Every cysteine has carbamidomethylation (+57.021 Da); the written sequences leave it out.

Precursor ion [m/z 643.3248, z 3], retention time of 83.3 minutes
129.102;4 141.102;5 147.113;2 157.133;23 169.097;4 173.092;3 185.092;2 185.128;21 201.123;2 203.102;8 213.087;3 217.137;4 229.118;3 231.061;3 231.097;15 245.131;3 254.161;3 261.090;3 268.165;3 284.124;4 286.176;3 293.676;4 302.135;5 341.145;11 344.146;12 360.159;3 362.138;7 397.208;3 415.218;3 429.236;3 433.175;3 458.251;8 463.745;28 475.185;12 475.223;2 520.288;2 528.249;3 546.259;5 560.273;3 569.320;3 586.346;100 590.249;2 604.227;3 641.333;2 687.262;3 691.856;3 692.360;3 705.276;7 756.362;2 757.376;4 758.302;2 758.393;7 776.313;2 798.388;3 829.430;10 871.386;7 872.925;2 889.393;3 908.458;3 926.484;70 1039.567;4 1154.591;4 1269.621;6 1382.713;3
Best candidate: IATEMLDDIPAGDPRWK
Estimated probability: 99%
Mods: none
Elemental formula: C85H134N22O27S
Calculated mass: 1926.9509 Da
Share of listed intensity explained: 92%
Source protein: Nuclear pore complex protein Nup133 (LOC113492995, A0A7E5VE26)
Position in protein: 537-553
Organism: Trichoplusia ni
Observed mass: 1926.953 Da
Stretches of unproven order: I1-A2, G12-D13, P14-R15
Peak labels:
m/z 147.113: y1
m/z 586.346: y4
m/z 293.676: y4²⁺
m/z 758.393: y6
m/z 829.430: y7
m/z 926.484: y8
m/z 463.745: y8²⁺
m/z 1039.567: y9
m/z 520.288: y9²⁺
m/z 1154.591: y10
m/z 1269.621: y11
m/z 1382.713: y12
m/z 691.856: y12²⁺
m/z 757.376: y13²⁺
m/z 185.128: b2
m/z 286.176: b3
m/z 415.218: b4
m/z 546.259: b5
m/z 889.393: b8
m/z 798.388: b15²⁺
m/z 129.102: y1-H2O
m/z 569.320: y4-NH3
m/z 268.165: b3-H2O
m/z 397.208: b4-H2O
m/z 528.249: b5-H2O
m/z 641.333: b6-H2O
m/z 756.362: b7-H2O
m/z 871.386: b8-H2O
m/z 157.133: a2
m/z 141.102: internal-PA-CO
m/z 169.097: internal-PA
m/z 173.092: internal-AT
m/z 185.092: internal-DP-CO
m/z 201.123: internal-LD-CO
m/z 203.102: internal-TE-CO
m/z 213.087: internal-DP
m/z 217.137: internal-ML-CO
m/z 229.118: internal-LD
m/z 231.061: internal-DD
m/z 231.097: internal-TE
m/z 245.131: internal-ML
m/z 254.161: internal-PR
m/z 261.090: internal-EM
m/z 284.124: internal-ATE-H2O
m/z 302.135: internal-ATE
m/z 341.145: internal-PAGD
m/z 344.146: internal-LDD
m/z 360.159: internal-MLD
m/z 362.138: internal-TEM
m/z 433.175: internal-ATEM
m/z 475.185: internal-MLDD
m/z 475.223: internal-TEML
m/z 692.360: y12²⁺ M+1

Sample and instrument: The sample comes from Trichoplusia ni. The sample: strain: High Five cells; material: purified recombinant human UBR4/KCMF1/CALM1 complex with copurified insect proteins; extract: HisTrap affinity and size-exclusion purification. Protease used: trypsin. Acquisition details: instrument Orbitrap Exploris 480, fragmentation HCD.